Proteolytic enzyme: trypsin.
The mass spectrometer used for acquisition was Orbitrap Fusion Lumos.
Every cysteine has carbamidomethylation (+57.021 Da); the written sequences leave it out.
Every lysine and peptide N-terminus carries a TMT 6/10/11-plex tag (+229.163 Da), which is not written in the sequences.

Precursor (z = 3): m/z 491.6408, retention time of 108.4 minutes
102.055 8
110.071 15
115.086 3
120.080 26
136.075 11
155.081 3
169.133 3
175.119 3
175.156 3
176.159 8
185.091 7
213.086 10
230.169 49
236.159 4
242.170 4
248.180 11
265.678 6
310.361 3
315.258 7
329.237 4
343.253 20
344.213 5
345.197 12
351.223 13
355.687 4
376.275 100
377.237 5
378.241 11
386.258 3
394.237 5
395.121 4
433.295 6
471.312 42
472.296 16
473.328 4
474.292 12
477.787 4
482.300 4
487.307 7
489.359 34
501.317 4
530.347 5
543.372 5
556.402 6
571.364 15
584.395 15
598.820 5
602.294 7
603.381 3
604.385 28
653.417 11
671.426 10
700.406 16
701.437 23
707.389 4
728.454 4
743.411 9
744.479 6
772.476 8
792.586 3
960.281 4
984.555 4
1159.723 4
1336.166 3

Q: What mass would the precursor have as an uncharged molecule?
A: 1471.901 Da, calculated as (m/z − 1.00728) × 3.

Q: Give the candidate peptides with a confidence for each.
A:
1) LQISTPDIK (confident)

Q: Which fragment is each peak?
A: 185.091 = int(PD-CO), 213.086 = int(PD), 230.169 = cleaved tag, 315.258 = a1, 343.253 = b1, 351.223 = y4 2+, 376.275 = y1, 471.312 = b2, 489.359 = y2, 556.402 = a3, 584.395 = b3, 604.385 = y3, 653.417 = b4-H2O, 671.426 = b4, 701.437 = y4, 744.479 = a5, 772.476 = b5, 984.555 = b7

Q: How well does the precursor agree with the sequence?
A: The m/z should be 491.6411 in theory, so the error is -0.7 ppm.

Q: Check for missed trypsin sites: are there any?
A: No, none.

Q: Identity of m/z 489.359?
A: m/z 489.359 is due to y2, that is, the last 2 residues (IK), charge 1+.